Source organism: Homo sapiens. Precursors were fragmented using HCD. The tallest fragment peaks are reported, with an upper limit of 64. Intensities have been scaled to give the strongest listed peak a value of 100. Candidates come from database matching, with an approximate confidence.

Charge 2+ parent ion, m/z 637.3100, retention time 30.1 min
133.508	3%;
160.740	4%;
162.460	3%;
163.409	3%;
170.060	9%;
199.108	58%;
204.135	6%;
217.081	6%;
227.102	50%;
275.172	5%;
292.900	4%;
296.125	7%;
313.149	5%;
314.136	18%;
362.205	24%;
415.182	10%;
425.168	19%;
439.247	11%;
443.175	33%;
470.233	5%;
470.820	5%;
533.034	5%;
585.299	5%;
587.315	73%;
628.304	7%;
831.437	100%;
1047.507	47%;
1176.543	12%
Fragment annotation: [(204.14, "y2 +GK"), (275.17, "y3 +A"), (362.21, "y4 +S"), (587.32, "y6 +PQ"), (831.44, "y8 +PF"), (1047.51, "y10 +SE"), (1176.54, "y11 +E"), (227.10, "b2 +PE"), (314.14, "b3 +S"), (443.18, "b4 +E"), (296.13, "b3-H2O"), (425.17, "b4-H2O"), (199.11, "a2"), (415.18, "a4"), (628.30, "precursor-H2O^2"), (217.08, "ES internal"), (313.15, "PQS internal")]
Peptide: PESEPFPQSAGK - 0.99
Modified residues: none | Molecular formula: C56H84N14O20 | Calculated monoisotopic mass: 1272.5986 Da | Precursor mass error: +5.3 ppm | Backbone bonds with an ion: 8 of 11 | Protein: Zinc finger and SCAN domain-containing protein 2 (ZSCAN2, Q7Z7L9) | Species: Homo sapiens | Residues the ladder does not order: P5-F6, P7-Q8, G11-K12